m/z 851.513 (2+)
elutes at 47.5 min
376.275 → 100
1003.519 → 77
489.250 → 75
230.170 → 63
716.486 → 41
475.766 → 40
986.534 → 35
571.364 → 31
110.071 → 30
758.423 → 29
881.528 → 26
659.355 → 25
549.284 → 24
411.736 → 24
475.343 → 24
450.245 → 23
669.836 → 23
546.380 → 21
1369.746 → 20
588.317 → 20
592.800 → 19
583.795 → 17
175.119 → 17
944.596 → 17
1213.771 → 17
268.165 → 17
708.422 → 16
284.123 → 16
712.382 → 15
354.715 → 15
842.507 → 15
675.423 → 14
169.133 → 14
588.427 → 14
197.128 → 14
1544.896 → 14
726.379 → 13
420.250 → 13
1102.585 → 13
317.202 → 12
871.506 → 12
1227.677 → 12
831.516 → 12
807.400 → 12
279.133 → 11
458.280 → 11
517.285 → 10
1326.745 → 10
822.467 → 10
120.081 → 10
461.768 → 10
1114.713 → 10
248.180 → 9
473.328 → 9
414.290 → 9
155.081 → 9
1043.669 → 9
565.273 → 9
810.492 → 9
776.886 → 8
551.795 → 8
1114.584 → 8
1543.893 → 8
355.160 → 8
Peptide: (+229.16)-SGDVAVLDQLVK(+229.16)
ID confidence: 0.99
Molecular formula: C70[13C]8H134N16[15N]2O23 | Calculated monoisotopic mass: 1701.0078 Da | Backbone bonds with an ion: 10 of 11 | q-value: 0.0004 | Protein match: Pyridoxal phosphate-dependent aminotransferase family protein (DQK91_13205, A0A6P1ZG08) | Location: 188-199 | Taxon: Oceanidesulfovibrio marinus | Neutral mass: 1701.011 Da | Specificity: one end was not made by the enzyme | Stretches of unproven order: G2-D3
Annotation:
m/z 230.170: intact tag
m/z 317.202: b1+
m/z 376.275: y1+
m/z 475.343: y2+
m/z 489.250: b3+
m/z 588.317: b4+
m/z 588.427: y3+
m/z 659.355: b5+
m/z 716.486: y4+
m/z 758.423: b6+
m/z 831.516: y5+
m/z 842.507: prec-H2O++
m/z 871.506: b7+
m/z 944.596: y6+
m/z 986.534: b8+
m/z 1043.669: y7+
m/z 1114.584: b9+
m/z 1213.771: y9+
m/z 1227.677: b10+
m/z 1326.745: b11+

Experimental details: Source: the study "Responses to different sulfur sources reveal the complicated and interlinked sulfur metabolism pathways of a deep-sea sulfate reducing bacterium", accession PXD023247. The sample analysed here came from Oceanidesulfovibrio marinus. Sample conditions: run type: fraction series; strain: CS1; material: cells. Digestion protease: trypsin. Precursors were fragmented using HCD; instrument: Q Exactive Plus.